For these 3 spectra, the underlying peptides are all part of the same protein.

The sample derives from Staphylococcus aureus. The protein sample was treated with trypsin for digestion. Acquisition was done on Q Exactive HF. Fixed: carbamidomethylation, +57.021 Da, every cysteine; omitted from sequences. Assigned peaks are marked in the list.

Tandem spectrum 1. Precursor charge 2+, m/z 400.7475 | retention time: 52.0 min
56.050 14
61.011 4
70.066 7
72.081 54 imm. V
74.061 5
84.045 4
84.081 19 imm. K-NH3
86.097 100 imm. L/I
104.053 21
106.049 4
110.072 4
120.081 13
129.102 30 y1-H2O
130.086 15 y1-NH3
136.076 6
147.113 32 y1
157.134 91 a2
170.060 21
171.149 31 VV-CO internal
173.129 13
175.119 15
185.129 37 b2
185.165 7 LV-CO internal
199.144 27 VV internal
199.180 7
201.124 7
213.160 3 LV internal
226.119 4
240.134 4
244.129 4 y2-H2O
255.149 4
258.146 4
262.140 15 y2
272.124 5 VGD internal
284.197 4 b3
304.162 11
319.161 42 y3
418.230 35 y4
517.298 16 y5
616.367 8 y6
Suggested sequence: ALVVVGDK (prob. 0.99)

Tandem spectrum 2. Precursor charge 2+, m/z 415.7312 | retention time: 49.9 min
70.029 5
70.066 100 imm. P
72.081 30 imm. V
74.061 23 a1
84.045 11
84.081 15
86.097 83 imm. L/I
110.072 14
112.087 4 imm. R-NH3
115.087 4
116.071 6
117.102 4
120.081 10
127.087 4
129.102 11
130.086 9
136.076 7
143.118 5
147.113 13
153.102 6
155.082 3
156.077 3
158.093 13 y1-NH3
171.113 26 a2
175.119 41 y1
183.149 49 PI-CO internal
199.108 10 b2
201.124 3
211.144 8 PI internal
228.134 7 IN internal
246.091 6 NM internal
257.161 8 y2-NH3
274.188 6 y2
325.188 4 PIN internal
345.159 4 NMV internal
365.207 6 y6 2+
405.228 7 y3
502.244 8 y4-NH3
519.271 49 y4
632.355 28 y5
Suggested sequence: TPINMVR (prob. 0.99)

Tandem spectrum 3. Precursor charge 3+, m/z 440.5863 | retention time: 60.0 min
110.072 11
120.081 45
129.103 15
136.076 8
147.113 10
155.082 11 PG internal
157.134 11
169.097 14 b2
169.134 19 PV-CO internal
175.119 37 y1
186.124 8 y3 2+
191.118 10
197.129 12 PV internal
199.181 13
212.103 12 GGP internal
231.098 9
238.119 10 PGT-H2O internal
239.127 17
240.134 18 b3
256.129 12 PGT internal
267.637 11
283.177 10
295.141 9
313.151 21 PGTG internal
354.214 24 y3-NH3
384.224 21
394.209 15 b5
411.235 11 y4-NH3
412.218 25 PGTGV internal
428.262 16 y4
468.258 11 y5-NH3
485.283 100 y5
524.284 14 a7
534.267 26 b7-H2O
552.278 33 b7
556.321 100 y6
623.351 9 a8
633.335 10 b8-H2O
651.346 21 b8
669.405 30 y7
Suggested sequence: PAAPGTGVIAGGPVR (prob. 0.99)

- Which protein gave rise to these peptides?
  Small ribosomal subunit protein uS5 (rpsE, P66578).

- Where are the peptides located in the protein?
  ALVVVGDK (35-42), PAAPGTGVIAGGPVR (98-112), TPINMVR (132-138).

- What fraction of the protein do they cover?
  30 of the 166 residues, or 18%.